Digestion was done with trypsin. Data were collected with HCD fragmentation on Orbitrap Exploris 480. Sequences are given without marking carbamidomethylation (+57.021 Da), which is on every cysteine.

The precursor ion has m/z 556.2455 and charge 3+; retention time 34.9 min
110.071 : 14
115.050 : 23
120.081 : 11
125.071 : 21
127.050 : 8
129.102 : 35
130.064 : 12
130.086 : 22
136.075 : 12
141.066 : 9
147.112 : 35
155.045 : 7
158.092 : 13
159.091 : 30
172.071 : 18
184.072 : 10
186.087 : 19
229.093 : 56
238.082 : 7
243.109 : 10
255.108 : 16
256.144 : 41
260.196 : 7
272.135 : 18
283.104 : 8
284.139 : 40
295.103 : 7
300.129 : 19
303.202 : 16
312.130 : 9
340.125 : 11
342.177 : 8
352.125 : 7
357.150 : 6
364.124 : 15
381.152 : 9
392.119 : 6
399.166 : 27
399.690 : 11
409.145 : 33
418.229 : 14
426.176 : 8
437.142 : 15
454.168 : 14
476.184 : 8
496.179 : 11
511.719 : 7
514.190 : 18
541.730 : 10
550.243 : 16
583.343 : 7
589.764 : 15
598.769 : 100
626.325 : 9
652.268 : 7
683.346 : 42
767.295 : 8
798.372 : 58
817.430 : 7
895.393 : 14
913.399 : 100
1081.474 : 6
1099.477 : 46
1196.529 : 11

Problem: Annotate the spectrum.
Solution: y1 +K (147.112), y3 +GV (303.202), y4 +D (418.229), y6 +AH (626.325), y7 +G (683.346), y7++ (342.177), y8 +D (798.372), y8++ (399.690), y9 +D (913.399), y10 +W (1099.477), y10++ (550.243), y11 +P (1196.529), y11++ (598.769), b2 +GG (115.050), b3 +N (229.093), b4 +A (300.129), b5 +G (357.150), y1-H2O (129.102), y1-NH3 (130.086), y9-H2O (895.393), y10-H2O (1081.474), y10-NH3++ (541.730), y11-H2O++ (589.764), b4-NH3 (283.104), b5-NH3 (340.125), b6-NH3 (454.168), a4 (272.135), int(NA-CO) (158.092), int(GN) (172.071), int(NA) (186.087), int(GNA) (243.109), int(PW-CO) (256.144), int(PW) (284.139), int(DGAH) (381.152), int(PWD) (399.166), int(PWDD) (514.190), immonium H (110.071), immonium W (159.091)

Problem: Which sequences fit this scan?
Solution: GGNAGNPWDDGAHDGVK
Est. probability: 99%

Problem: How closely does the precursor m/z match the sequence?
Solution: The theoretical m/z is 556.2450, which gives an error of +0.9 ppm.